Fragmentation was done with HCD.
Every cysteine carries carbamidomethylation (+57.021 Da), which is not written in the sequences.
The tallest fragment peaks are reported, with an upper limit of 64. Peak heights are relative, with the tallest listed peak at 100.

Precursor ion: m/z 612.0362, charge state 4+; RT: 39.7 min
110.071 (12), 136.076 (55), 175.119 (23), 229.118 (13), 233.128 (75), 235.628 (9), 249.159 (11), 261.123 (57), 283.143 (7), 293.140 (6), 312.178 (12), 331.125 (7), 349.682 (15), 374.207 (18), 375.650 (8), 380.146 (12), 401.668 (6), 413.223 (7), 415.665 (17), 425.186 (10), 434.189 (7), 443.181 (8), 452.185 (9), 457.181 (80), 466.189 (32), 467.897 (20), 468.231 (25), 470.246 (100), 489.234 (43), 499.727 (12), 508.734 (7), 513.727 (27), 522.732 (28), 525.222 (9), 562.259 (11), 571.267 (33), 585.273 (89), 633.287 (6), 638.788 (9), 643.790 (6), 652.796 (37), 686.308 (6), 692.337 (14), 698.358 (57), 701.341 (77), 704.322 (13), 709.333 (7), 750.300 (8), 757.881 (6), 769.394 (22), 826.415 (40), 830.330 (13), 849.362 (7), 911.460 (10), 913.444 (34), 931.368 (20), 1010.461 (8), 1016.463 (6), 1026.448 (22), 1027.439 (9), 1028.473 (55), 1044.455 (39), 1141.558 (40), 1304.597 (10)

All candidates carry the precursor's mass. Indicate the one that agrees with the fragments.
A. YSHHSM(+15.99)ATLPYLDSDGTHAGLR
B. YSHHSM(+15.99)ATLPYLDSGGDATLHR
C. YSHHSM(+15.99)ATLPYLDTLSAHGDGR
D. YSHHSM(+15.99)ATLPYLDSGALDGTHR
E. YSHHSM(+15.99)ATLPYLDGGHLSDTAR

Choice D, YSHHSM(+15.99)ATLPYLDSGALDGTHR.

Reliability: near certain
Peaks accounted for:
  110.07 imm H
  136.08 imm Y
  175.12 y1
  229.12 internal LD
  233.13 internal PY-28
  235.63 y4(2+)
  261.12 internal PY
  293.14 y5(2+)
  312.18 y2
  331.13 internal DSGA
  349.68 y6(2+)
  374.21 internal LPY
  380.15 b6(2+)
  413.22 y3
  415.67 b7(2+)
  457.18 b8-18(2+)
  466.19 b8(2+)
  467.90 y13(3+)
  468.23 y13(3+)+i
  470.25 y4
  489.23 internal PYLD
  513.73 b9-18(2+)
  522.73 b9(2+)
  525.22 b4
  571.27 y21(4+)
  585.27 y5
  633.29 internal PYLDSG
  643.79 b11-18(2+)
  652.80 b11(2+)
  692.34 y13-18(2+)
  698.36 y6
  701.34 y13(2+)
  709.33 b12(2+)
  757.88 y14(2+)
  769.39 y7
  826.42 y8
  830.33 b7
  913.44 y9
  931.37 b8
  1010.46 y10-18
  1016.46 a9
  1026.45 b9-18
  1028.47 y10
  1044.46 b9
  1141.56 y11